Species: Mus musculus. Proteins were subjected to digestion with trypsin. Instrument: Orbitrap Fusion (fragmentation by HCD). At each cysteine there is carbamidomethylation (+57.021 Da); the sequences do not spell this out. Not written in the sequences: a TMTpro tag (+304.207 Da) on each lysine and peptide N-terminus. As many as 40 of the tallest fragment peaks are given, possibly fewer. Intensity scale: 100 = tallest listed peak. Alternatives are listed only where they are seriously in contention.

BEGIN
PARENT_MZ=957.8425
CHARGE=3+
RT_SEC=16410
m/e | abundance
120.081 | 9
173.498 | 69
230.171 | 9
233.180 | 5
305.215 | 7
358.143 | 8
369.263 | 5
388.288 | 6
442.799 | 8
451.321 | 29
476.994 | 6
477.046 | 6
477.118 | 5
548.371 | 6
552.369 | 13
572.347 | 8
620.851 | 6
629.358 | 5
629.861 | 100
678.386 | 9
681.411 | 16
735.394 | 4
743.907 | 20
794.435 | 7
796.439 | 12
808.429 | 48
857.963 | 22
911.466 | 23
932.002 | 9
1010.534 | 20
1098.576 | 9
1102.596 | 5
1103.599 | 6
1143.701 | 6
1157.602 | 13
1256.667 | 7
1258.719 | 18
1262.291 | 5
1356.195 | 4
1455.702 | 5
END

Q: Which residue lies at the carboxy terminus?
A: Lysine, symbol K.

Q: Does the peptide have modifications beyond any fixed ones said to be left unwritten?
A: No, there is none to report.

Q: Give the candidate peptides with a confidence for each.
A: KFMQDPMEVFVDDETK (prob. 0.99)

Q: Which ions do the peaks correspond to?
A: y1 451.321, y2 552.369, y3 681.411, y4 796.439, y5 911.466, y6 1010.534, y7 1157.602, y8 1256.667, b1^2 369.263, b2^2 442.799, b4^2 572.347, b5 1258.719, b5^2 629.861, b6^2 678.386, b7^2 743.907, b8^2 808.429, b9^2 857.963, b5-18^2 620.851, b7-17^2 735.394, internal PME 358.143, imm. F 120.081, whole tag 305.215

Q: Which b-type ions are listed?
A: b1, b2, b4, b5, b6, b7, b8 and b9.

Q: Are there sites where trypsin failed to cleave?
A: Uncut after K1; total 1.

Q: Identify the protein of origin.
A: ATP-dependent RNA helicase DDX39A (Ddx39a, Q8VDW0), residues 240 to 255.

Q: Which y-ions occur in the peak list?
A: y1, y2, y3, y4, y5, y6, y7 and y8.